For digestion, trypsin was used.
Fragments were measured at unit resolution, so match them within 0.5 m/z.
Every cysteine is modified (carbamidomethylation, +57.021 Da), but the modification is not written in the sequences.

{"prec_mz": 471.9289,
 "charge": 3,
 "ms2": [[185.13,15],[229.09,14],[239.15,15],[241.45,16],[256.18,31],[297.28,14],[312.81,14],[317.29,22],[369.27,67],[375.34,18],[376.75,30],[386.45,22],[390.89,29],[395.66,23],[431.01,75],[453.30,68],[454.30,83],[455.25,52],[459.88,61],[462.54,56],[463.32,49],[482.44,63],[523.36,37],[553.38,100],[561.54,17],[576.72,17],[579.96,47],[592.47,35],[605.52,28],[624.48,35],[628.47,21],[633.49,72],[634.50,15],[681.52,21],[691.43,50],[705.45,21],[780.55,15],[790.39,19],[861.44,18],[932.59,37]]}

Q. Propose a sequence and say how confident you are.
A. TGVSASTWAAIIAR(+10) (99%)

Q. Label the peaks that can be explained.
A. 185.13 y1 | 239.15 y2-NH3 | 256.18 y2 | 312.81 y6 2+ | 369.27 y3 | 395.66 b8 2+ | 482.44 y4 | 523.36 b11 2+ | 553.38 y5 | 579.96 b12 2+ | 624.48 y6 | 628.47 y12 2+ | 790.39 b8 | 861.44 b9 | 932.59 b10

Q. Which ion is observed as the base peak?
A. That's y5 at m/z 553.38, in other words the last 5 residues (AIIAR), charge 1+.

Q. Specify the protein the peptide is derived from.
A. Probable transglycosylase IsaA (isaA, A6QK59), residues 169 to 182.